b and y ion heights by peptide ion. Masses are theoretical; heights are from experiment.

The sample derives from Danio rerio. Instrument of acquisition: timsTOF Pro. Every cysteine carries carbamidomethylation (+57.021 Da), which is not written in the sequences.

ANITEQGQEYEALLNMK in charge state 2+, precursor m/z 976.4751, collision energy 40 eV
278.1533 (int. 25.3) y2
299.1714 (int. 26.4) b3
392.1962 (int. 100.0) y3
400.2191 (int. 27.0) b4
505.2803 (int. 29.3) y4
529.2617 (int. 37.9) b5
618.3643 (int. 51.2) y5
657.3203 (int. 24.7) b6
689.4014 (int. 33.9) y6
714.3417 (int. 17.2) b7
818.4440 (int. 15.5) y7
842.4003 (int. 15.5) b8
971.4429 (int. 27.6) b9
981.5074 (int. 13.8) y8
1110.5499 (int. 12.1) y9
1134.5062 (int. 24.7) b10
1238.6085 (int. 30.5) y10
1295.6300 (int. 5.7) y11
1447.6699 (int. 12.6) b13
1560.7540 (int. 14.4) b14

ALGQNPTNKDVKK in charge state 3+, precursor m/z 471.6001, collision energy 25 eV
275.2078 (int. 3.6) y2
366.2242 (int. 5.1) y6²⁺
370.2085 (int. 2.1) b4
374.2762 (int. 16.5) y3
416.7480 (int. 3.9) y7²⁺
465.2744 (int. 13.7) y8²⁺
484.2514 (int. 4.8) b5
489.3031 (int. 10.4) y4
520.2620 (int. 2.9) b10²⁺
522.2958 (int. 17.4) y9²⁺
581.3042 (int. 3.9) b6
586.3251 (int. 8.4) y10²⁺
614.8359 (int. 100.0) y11²⁺
617.3981 (int. 6.4) y5
671.3779 (int. 18.4) y12²⁺
731.4410 (int. 6.5) y6
832.4887 (int. 6.7) y7
929.5414 (int. 17.1) y8
1039.5167 (int. 4.2) b10
1043.5844 (int. 5.7) y9
1138.5851 (int. 4.0) b11

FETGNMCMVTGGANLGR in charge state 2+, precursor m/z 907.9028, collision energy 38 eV
232.1404 (int. 34.7) y2
277.1183 (int. 36.3) b2
345.2245 (int. 56.4) y3
378.1660 (int. 33.9) b3
435.1874 (int. 39.5) b4
459.2674 (int. 43.6) y4
530.3045 (int. 7.3) y5
549.2303 (int. 54.8) b5
587.3260 (int. 35.5) y6
644.3475 (int. 100.0) y7
680.2708 (int. 50.8) b6
745.3951 (int. 48.4) y8
840.3015 (int. 32.3) b7
844.4636 (int. 60.5) y9
971.3420 (int. 8.1) b8
975.5040 (int. 31.4) y10
1070.4104 (int. 42.7) b9
1135.5347 (int. 38.7) y11
1171.4580 (int. 41.9) b10
1266.5752 (int. 7.3) y12
1356.5381 (int. 27.4) b13